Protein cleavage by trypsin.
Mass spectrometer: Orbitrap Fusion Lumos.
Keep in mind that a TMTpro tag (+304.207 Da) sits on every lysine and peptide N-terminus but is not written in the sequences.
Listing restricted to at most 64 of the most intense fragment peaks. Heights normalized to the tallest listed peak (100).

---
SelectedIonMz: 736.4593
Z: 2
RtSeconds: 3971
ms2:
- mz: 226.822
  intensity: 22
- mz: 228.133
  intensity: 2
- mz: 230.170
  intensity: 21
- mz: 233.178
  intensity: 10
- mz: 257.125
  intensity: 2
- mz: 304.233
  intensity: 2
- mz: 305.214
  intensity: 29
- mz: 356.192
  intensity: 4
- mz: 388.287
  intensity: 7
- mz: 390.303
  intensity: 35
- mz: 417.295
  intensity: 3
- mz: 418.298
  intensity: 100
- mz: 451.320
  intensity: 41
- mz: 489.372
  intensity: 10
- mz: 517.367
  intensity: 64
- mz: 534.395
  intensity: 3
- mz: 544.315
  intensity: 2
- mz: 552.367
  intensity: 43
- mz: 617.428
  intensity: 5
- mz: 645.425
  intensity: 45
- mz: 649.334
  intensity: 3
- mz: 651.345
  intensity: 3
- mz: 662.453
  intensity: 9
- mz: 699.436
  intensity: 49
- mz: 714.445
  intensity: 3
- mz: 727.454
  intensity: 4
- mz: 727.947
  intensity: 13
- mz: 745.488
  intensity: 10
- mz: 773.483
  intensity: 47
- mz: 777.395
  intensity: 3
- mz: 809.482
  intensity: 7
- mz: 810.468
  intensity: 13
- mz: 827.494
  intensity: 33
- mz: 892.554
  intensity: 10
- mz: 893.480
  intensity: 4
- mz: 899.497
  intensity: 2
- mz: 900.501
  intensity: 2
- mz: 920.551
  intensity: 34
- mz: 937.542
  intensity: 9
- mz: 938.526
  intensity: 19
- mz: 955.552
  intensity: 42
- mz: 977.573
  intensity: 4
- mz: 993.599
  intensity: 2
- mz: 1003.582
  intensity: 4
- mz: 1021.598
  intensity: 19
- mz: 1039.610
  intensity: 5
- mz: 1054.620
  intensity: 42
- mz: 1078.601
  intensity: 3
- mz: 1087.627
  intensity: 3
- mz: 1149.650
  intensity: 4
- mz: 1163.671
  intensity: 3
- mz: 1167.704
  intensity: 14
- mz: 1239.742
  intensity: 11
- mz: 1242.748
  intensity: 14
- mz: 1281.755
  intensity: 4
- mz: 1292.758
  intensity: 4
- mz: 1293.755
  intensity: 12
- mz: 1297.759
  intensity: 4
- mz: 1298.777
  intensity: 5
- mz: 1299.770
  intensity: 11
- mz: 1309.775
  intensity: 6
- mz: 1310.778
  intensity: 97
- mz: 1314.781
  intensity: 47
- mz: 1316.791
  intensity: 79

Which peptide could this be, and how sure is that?
LVQQFTK [99%]

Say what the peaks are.
internal VQ = 228.133, internal QQ = 257.125, intact tag = 305.214, internal VQQ = 356.192, a1 = 390.303, b1 = 418.298, y1 = 451.320, a2 = 489.372, b2 = 517.367, y2 = 552.367, a3 = 617.428, b3 = 645.425, y3 = 699.436, precursor-H2O(2+) = 727.454, precursor-NH3(2+) = 727.947, a4 = 745.488, b4 = 773.483, y4-H2O = 809.482, y4-NH3 = 810.468, y4 = 827.494, a5 = 892.554, b5 = 920.551, y5-H2O = 937.542, y5-NH3 = 938.526, y5 = 955.552, a6 = 993.599, b6-H2O = 1003.582, b6 = 1021.598, y6 = 1054.620

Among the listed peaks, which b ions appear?
b1, b2, b3, b4, b5 and b6.